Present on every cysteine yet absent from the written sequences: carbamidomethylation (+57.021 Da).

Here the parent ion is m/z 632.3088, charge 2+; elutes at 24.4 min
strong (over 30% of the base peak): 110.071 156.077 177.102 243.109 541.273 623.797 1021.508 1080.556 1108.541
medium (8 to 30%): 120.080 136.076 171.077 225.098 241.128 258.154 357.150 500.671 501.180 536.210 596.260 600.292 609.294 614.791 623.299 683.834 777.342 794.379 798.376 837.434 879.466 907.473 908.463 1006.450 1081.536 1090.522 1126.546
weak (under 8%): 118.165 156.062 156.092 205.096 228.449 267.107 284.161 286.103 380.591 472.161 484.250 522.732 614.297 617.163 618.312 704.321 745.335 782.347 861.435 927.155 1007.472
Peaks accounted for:
* 156.077 = y1 +H
* 243.109 = y2 +S
* 357.150 = y3 +N
* 1006.450 = y8
* 258.154 = b2 +TR
* 484.250 = b4 +PE
* 794.379 = b6 +FY
* 907.473 = b7 +L
* 1021.508 = b8 +N
* 1108.541 = b9 +S
* 225.098 = y2-H2O
* 241.128 = b2-NH3
* 614.297 = b5-NH3
* 1090.522 = b9-H2O
* 879.466 = a7
* 623.299 = precursor-H2O^2
* 623.797 = precursor-NH3^2
* 110.071 = Imm-H
* 120.080 = Imm-F
* 136.076 = Imm-Y
Candidates, best first:
1. TRPEFYLNSH, 0.99
Modifications: none | Molecular formula: C57H82N16O17 | Share of listed intensity explained: 57% | Backbone bonds with an ion: 6 of 9 | Measured neutral mass: 1262.603 Da | Residues whose order the peaks leave open: T1-R2, P3-E4, F5-Y6

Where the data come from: The analysed material came from Rattus norvegicus. Sample details: material: decellularized polycaprolactone fiber reinforced biotube. The proteins had been digested by trypsin. MS/MS on Orbitrap Fusion, fragmentation by HCD.